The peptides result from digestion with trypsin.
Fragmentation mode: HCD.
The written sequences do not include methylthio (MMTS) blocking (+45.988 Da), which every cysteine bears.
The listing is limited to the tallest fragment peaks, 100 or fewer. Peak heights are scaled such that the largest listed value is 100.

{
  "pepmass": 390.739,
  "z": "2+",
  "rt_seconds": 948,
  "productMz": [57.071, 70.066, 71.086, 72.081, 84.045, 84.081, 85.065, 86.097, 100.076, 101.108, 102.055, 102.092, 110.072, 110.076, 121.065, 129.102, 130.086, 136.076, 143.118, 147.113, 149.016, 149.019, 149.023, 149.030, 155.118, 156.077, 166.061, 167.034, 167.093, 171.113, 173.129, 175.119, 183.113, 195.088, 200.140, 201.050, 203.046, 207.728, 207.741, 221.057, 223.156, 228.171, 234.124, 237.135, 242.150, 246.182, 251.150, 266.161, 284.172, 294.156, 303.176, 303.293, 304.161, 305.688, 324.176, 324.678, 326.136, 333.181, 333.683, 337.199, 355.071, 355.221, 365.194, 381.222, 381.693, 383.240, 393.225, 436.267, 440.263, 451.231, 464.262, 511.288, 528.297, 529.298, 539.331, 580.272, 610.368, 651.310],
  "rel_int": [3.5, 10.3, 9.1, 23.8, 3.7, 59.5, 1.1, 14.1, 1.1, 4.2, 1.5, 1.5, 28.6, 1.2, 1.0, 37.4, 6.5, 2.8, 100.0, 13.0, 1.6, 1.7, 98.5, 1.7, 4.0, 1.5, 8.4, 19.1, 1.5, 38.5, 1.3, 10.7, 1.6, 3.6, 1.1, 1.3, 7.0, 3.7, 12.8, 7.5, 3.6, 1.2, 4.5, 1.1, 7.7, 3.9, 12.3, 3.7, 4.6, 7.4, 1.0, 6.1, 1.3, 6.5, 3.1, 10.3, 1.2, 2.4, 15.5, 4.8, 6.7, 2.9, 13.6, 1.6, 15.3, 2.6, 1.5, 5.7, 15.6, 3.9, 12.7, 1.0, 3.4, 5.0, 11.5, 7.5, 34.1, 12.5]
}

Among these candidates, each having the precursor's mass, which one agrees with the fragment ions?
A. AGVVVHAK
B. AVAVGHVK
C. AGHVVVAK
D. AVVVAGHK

B
Matched b and y ions stand at 2 for A, 10 for B, 4 for C and 6 for D.

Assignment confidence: high
Peaks accounted for: 72.08: imm(V), 84.08: imm(K-NH3), 101.11: imm(K), 110.07: imm(H), 129.10: y1-H2O, 130.09: y1-NH3, 143.12: a2, 147.11: y1, 171.11: b2, 228.17: y2-H2O, 242.15: b3, 246.18: y2, 294.16: internal-VGH, 305.69: y6²⁺, 355.22: y7²⁺, 365.19: internal-AVGH, 383.24: y3, 393.23: internal-VGHV, 440.26: y4, 539.33: y5, 610.37: y6